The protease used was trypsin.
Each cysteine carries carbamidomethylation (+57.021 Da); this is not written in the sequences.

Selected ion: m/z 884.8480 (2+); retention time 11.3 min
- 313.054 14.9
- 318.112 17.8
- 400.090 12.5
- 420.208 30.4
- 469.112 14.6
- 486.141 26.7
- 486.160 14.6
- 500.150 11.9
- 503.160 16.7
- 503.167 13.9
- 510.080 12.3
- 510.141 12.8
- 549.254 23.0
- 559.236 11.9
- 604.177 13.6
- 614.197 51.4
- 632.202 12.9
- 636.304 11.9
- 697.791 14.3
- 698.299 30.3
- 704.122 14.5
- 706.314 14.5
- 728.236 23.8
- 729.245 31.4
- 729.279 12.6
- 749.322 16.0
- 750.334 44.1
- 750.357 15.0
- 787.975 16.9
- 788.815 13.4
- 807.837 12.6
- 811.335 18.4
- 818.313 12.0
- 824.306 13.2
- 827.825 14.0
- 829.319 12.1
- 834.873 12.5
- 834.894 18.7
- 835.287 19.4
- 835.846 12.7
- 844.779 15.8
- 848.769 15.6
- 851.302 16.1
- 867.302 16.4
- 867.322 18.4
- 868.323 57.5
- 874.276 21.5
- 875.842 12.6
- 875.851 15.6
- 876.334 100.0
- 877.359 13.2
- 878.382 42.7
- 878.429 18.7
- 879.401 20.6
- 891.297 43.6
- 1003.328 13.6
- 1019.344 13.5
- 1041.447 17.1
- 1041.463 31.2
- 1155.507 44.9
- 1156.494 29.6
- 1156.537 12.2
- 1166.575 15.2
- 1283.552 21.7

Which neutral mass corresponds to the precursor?
Take the m/z, subtract 1.00728, multiply what remains by 2, and you get 1767.681 Da.

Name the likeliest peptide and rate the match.
NY[Phospho]QQNYQNSESGEK
ID confidence: near certain, 99%

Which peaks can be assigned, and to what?
- y4+, 420.21
- y5+, 549.25
- y7+, 750.33
- y8+, 878.38
- y9+, 1041.45
- y10+, 1155.51
- y11+, 1283.55
- y12++, 706.31
- y13++, 827.83
- b3+, 486.14
- b4+, 614.20
- b5+, 728.24
- b6+, 891.30
- b7+, 1019.34
- y12-NH3++, 697.79
- b3-NH3+, 469.11
- b6-NH3+, 874.28
- p-H3PO4++, 835.85
- p-H2O++, 875.84
- p-NH3++, 876.33

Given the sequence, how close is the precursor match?
Computed m/z 884.8441, giving +4.4 ppm error.

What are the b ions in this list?
b3, b4, b5, b6 and b7.